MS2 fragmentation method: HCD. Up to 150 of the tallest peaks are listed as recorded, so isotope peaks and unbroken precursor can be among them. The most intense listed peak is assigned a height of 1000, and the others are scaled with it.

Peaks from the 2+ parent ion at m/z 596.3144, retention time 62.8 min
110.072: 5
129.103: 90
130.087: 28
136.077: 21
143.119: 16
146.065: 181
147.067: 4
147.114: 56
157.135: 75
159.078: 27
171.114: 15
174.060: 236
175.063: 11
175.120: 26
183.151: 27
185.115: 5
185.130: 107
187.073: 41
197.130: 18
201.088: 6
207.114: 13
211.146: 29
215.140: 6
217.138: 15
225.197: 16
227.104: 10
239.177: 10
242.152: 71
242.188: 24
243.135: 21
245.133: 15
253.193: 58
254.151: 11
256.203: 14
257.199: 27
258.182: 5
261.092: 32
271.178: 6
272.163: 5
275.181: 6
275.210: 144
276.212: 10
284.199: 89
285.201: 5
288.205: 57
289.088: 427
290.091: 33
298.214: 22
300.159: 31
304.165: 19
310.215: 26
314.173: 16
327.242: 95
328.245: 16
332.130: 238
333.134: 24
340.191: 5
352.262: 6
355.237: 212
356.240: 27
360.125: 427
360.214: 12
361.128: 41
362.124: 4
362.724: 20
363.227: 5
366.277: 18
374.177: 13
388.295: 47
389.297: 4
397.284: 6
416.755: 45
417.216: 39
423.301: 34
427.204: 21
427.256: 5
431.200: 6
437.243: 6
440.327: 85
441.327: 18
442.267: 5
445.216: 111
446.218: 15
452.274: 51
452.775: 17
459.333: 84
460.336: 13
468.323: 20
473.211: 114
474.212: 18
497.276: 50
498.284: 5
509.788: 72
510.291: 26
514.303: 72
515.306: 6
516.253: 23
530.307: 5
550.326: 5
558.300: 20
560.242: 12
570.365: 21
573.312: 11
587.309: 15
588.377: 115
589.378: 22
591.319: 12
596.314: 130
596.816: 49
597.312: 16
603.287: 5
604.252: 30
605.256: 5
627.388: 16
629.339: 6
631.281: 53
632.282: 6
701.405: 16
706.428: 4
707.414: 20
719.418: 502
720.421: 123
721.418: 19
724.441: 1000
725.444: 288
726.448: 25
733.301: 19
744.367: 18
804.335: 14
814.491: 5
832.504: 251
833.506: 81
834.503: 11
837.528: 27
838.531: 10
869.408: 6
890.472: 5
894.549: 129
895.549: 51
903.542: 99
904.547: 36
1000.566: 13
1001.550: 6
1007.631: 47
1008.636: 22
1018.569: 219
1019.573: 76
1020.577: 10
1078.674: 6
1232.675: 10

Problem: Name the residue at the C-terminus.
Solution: K (lysine).

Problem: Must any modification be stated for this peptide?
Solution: Yes - acetylation on the N-terminus.

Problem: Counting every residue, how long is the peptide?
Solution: Residues: 10.

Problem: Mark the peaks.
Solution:
147.114  y1 +K
275.210  y2 +K
388.295  y3 +I
459.333  y4 +A
588.377  y5 +E
719.418  y6 +M
360.214  y6^2
832.504  y7 +I
416.755  y7^2
903.542  y8 +A
452.274  y8^2
1018.569  y9 +D
509.788  y9^2
174.060  b1 +[Acetyl]-M
289.088  b2 +D
360.125  b3 +A
473.211  b4 +I
604.252  b5 +M
733.301  b6 +E
804.335  b7 +A
129.103  y1-H2O
130.087  y1-NH3
257.199  y2-H2O
258.182  y2-NH3
570.365  y5-H2O
701.405  y6-H2O
814.491  y7-H2O
1000.566  y9-H2O
1001.550  y9-NH3
146.065  a1
261.092  a2
332.130  a3
445.216  a4
587.309  precursor-H2O^2
596.314  precursor^2
157.135  int. AI-CO
159.078  int. DA-CO
185.130  int. AI
187.073  int. DA
201.088  int. EA
217.138  int. IM-CO
242.188  int. IK
245.133  int. IM
300.159  int. DAI
314.173  int. EAI
374.177  int. IME
431.200  int. DAIM
442.267  int. EAIK
147.067  a1 13C
175.063  b1 13C
276.212  y2 13C
290.091  b2 13C
333.134  a3 13C
361.128  b3 13C
389.297  y3 13C
446.218  a4 13C
452.775  y8^2 13C
460.336  y4 13C
474.212  b4 13C
510.291  y9^2 13C
589.378  y5 13C
596.816  precursor^2 13C
597.312  precursor^2 13C2
605.256  b5 13C
720.421  y6 13C
833.506  y7 13C
834.503  y7 13C2
904.547  y8 13C
1019.573  y9 13C
1020.577  y9 13C2

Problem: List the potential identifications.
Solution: [Acetyl]-MDAIMEAIKK - high, 99%

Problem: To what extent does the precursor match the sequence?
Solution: Error in ppm: +8.7 (calculated m/z 596.3092).

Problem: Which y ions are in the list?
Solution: y1, y2, y3, y4, y5, y6, y7, y8 and y9.